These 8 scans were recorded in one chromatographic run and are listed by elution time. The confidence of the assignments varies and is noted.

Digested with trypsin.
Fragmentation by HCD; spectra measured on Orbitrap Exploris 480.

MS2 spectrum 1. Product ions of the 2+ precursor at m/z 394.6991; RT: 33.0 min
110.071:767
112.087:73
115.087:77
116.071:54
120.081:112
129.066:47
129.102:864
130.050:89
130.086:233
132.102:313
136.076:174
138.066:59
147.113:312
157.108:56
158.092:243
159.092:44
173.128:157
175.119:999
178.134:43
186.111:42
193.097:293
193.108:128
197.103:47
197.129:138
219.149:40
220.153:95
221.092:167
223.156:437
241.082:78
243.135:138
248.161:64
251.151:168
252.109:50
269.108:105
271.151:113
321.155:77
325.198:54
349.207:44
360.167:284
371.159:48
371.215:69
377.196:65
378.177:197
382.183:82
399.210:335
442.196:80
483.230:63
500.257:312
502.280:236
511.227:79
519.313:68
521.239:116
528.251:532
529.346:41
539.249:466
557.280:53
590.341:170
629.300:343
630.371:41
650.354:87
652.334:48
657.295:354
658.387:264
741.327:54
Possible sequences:
1. RGGQEEI | 90%
Calculated mass: 787.3824 Da
Ion assignments:
| m/z | ion |
|---|---|
| 112.087 | immonium R-NH3 |
| 132.102 | y1 |
| 197.103 | b2-NH3 |
| 243.135 | y2-H2O |
| 271.151 | b3 |
| 371.215 | a4 |
| 382.183 | b4-NH3 |
| 399.210 | b4 |
| 500.257 | a5 |
| 511.227 | b5-NH3 |
| 528.251 | b5 |
| 629.300 | a6 |
| 657.295 | b6 |

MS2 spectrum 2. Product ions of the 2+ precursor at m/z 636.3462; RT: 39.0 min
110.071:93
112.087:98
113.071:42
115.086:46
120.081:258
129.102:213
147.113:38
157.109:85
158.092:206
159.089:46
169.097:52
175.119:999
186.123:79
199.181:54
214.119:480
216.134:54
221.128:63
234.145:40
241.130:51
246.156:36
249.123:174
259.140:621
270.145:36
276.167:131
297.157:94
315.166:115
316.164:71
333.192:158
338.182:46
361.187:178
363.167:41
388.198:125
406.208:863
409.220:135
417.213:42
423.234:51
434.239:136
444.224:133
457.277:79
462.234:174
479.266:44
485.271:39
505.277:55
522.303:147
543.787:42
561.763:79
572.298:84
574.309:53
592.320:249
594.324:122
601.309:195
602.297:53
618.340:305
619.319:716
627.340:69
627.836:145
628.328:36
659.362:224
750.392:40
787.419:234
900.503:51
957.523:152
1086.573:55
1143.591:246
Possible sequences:
1. KGEGIQHIAYR | 99%
Calculated mass: 1270.6782 Da
Ion assignments:
| m/z | ion |
|---|---|
| 110.071 | immonium H |
| 112.087 | immonium R-NH3 |
| 157.109 | y1-H2O |
| 158.092 | y1-NH3 |
| 169.097 | b2-NH3 |
| 175.119 | y1 |
| 186.123 | b2 |
| 297.157 | b3-H2O |
| 315.166 | b3 |
| 338.182 | y2 |
| 409.220 | y3 |
| 423.234 | b8-H2O++ |
| 457.277 | a5 |
| 479.266 | y8++ |
| 485.271 | b5 |
| 505.277 | y4-NH3 |
| 522.303 | y4 |
| 543.787 | y9++ |
| 572.298 | y10++ |
| 627.340 | parent-H2O++ |
| 627.836 | parent-NH3++ |
| 659.362 | y5 |
| 750.392 | b7 |
| 787.419 | y6 |
| 900.503 | y7 |
| 957.523 | y8 |
| 1086.573 | y9 |
| 1143.591 | y10 |

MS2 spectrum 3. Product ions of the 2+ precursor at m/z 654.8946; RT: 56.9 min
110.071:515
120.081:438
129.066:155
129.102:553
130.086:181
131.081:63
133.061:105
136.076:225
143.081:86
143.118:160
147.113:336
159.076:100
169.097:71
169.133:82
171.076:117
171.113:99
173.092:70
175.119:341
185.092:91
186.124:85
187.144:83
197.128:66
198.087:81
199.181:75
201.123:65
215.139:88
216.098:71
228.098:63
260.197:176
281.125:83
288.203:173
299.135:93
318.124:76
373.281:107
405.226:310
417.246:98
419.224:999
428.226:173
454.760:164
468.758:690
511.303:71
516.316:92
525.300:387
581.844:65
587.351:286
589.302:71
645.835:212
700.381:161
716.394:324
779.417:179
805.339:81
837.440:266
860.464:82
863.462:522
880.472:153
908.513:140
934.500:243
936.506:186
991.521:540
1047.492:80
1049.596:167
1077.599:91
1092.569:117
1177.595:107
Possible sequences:
1. MRLELGHVLIK | 95%
Calculated mass: 1307.7748 Da
Ion assignments:
| m/z | ion |
|---|---|
| 110.071 | immonium H |
| 129.102 | y1-H2O |
| 130.086 | y1-NH3 |
| 147.113 | y1 |
| 260.197 | y2 |
| 373.281 | y3 |
| 419.224 | b7++ |
| 468.758 | b8++ |
| 525.300 | b9++ |
| 581.844 | b10++ |
| 700.381 | b6 |
| 837.440 | b7 |
| 908.513 | a8 |
| 936.506 | b8 |
| 1049.596 | b9 |

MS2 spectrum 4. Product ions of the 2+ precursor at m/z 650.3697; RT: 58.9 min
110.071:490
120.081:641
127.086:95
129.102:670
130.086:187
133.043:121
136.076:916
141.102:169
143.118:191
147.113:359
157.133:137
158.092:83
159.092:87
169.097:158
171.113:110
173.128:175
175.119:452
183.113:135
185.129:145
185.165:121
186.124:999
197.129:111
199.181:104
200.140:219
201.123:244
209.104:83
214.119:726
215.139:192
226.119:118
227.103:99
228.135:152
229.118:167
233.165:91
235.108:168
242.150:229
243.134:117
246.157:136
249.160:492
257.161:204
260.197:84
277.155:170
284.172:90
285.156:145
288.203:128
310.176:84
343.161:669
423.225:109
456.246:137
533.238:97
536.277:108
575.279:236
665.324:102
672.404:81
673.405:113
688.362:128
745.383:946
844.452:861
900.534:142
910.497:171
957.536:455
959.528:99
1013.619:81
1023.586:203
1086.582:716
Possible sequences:
1. YILDEVVIAHK | 90%
Calculated mass: 1298.7234 Da
Ion assignments:
| m/z | ion |
|---|---|
| 110.071 | immonium H |
| 129.102 | y1-H2O |
| 130.086 | y1-NH3 |
| 136.076 | immonium Y |
| 147.113 | y1 |
| 249.160 | a2 |
| 277.155 | b2 |
| 284.172 | y2 |
| 910.497 | y8 |
| 1023.586 | y9 |

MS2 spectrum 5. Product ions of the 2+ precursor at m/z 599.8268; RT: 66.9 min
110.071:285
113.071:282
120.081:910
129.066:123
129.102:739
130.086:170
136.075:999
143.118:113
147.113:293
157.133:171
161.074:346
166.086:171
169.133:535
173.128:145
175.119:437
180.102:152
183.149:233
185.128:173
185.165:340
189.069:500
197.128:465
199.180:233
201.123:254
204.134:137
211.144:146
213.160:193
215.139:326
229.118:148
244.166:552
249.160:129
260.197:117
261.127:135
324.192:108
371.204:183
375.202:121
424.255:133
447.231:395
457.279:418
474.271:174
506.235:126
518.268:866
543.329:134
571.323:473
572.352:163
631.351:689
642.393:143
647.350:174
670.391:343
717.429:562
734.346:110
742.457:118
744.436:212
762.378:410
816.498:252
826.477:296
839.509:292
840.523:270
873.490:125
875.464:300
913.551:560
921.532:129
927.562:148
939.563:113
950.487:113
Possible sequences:
1. [Gln->pyro-Glu]-QIVLDYLHSK | 99%
Calculated mass: 1197.6394 Da
Ion assignments:
| m/z | ion |
|---|---|
| 110.071 | immonium H |
| 129.102 | y1-H2O |
| 130.086 | y1-NH3 |
| 136.075 | immonium Y |
| 147.113 | y1 |
| 197.128 | a2 |
| 324.192 | b3 |
| 371.204 | y3 |
| 647.350 | y5 |
| 762.378 | y6 |
| 875.464 | y7 |
Probably mixed in: LSDEDMAYEILASQGR, charge 3, m/z 599.95; its peaks: y1 175.119, b2 201.123, y4 447.231, y5 518.268, y6 631.351, y7 744.436

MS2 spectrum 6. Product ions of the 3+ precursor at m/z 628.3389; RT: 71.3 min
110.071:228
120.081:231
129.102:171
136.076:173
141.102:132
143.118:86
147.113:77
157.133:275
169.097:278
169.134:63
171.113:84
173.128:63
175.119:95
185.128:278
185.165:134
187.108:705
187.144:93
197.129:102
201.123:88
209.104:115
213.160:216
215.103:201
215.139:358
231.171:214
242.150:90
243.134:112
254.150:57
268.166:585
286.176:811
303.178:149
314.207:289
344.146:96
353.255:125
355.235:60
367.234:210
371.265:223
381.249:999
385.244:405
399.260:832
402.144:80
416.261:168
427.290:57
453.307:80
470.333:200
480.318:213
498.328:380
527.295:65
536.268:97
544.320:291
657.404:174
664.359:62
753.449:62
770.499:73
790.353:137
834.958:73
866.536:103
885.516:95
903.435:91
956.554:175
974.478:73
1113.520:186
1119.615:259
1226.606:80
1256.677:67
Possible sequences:
1. DVELVAHYADILQIGAR | 99%
Calculated mass: 1881.9949 Da
Ion assignments:
| m/z | ion |
|---|---|
| 110.071 | immonium H |
| 136.076 | immonium Y |
| 175.119 | y1 |
| 187.108 | a2 |
| 215.103 | b2 |
| 242.150 | internal IGA |
| 303.178 | y3 |
| 344.146 | b3 |
| 355.235 | internal ILQ |
| 416.261 | y4 |
| 527.295 | y5-NH3 |
| 544.320 | y5 |
| 657.404 | y6 |
| 664.359 | y12++ |
| 834.958 | y15++ |
| 885.516 | y8 |
| 956.554 | y9 |
| 1113.520 | b10 |
| 1119.615 | y10 |
| 1226.606 | b11 |
| 1256.677 | y11 |

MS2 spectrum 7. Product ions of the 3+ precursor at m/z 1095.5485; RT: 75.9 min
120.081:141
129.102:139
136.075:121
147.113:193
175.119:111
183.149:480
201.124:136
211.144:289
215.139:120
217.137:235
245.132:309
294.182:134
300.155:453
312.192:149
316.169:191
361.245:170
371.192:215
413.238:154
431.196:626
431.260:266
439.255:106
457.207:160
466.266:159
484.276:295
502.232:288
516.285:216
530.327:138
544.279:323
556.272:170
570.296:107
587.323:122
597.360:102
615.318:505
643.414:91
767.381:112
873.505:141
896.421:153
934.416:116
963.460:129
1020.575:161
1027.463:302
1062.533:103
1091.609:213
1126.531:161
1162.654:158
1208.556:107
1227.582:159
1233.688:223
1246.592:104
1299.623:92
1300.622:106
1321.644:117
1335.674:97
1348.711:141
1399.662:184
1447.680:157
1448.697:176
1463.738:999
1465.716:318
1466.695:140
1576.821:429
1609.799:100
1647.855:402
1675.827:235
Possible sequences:
1. DLNNVLETGHDIGSPLPITATVMEM[Oxidation]MQTLK | 45%
2. DLNNVLETGHDIGSPLPITATVMEMM[Oxidation]QTLK | 40%
Localization is not certain.
Ion assignments for the first candidate:
| m/z | ion |
|---|---|
| 129.102 | y1-H2O |
| 147.113 | y1 |
| 201.124 | a2 |
| 294.182 | internal PIT-H2O |
| 312.192 | internal PIT |
| 361.245 | y3 |
| 457.207 | b4 |
| 484.276 | internal PITAT |
| 556.272 | b5 |
| 767.381 | y6 |
| 896.421 | y7 |
| 963.460 | y8-CH4SO |
| 1027.463 | y8 |
| 1062.533 | y9-CH4SO |
| 1126.531 | y9 |
| 1208.556 | b11 |
| 1227.582 | y10 |
| 1299.623 | y24-H2O++ |
| 1321.644 | b12 |
| 1335.674 | y12-CH4SO |
| 1399.662 | y12 |
| 1447.680 | b14-H2O |
| 1609.799 | y14 |
| 1675.827 | b16 |

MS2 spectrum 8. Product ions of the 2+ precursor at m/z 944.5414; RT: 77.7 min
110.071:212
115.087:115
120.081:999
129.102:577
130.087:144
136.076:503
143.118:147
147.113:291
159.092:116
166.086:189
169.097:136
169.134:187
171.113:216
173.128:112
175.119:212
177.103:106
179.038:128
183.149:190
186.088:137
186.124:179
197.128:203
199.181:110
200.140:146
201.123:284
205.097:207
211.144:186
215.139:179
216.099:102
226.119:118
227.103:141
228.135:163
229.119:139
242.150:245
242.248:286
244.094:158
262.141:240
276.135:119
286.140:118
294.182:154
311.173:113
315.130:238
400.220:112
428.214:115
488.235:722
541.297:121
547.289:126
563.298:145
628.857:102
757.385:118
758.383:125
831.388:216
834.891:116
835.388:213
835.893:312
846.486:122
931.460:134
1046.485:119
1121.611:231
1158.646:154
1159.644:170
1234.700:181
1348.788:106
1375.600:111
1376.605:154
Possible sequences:
1. EANILLIFQALVKQC[Carbamidomethyl]K | 98%
Calculated mass: 1887.0652 Da
Ion assignments:
| m/z | ion |
|---|---|
| 120.081 | immonium F |
| 129.102 | y1-H2O |
| 130.087 | y1-NH3 |
| 147.113 | y1 |
| 315.130 | b3 |
| 400.220 | a4 |
| 428.214 | b4 |
| 541.297 | b5 |
| 563.298 | y4 |
| 846.486 | y7 |
| 1121.611 | y9 |
| 1234.700 | y10 |